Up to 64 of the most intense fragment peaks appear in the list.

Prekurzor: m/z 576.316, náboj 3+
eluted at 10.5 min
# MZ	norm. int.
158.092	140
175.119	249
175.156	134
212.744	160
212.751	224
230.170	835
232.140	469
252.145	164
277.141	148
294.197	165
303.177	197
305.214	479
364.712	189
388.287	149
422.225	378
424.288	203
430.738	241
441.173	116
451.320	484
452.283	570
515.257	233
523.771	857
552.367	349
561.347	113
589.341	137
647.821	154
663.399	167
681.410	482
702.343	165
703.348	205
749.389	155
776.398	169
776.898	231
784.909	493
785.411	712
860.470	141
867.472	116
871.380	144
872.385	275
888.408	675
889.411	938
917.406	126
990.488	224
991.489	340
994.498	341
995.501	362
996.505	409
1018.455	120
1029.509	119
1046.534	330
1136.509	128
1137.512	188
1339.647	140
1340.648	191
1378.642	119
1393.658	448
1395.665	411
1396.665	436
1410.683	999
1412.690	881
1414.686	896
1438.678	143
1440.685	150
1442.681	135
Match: [TMTpro]-FHRDADETK[TMTpro]
Reliability: near certain, 99%
Other contenders: none
Elemental formula: C63[13C]14H121N17[15N]4O23
Theoretical neutral mass: 1725.9295 Da
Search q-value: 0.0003
Measured neutral mass: 1725.926 Da
Order taken from the database: R3-D4, A5-D6
Labelled peaks: y1 = 451.320, y2 = 552.367, y3 = 681.410, y5 = 867.472, b1 = 452.283, b2 = 589.341, b4 = 860.470, b4²⁺ = 430.738, b6 = 1046.534, b6²⁺ = 523.771, y3-H2O = 663.399, b3-NH3²⁺ = 364.712, b4-NH3²⁺ = 422.225, b6-NH3 = 1029.509, b6-NH3²⁺ = 515.257, a1 = 424.288, a2 = 561.347, tag ion = 305.214

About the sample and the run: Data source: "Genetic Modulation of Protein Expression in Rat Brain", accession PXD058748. Sample origin: Rattus norvegicus. Sample conditions: material: whole brain. The digesting enzyme was trypsin. Recorded with HCD fragmentation (instrument: Orbitrap Fusion).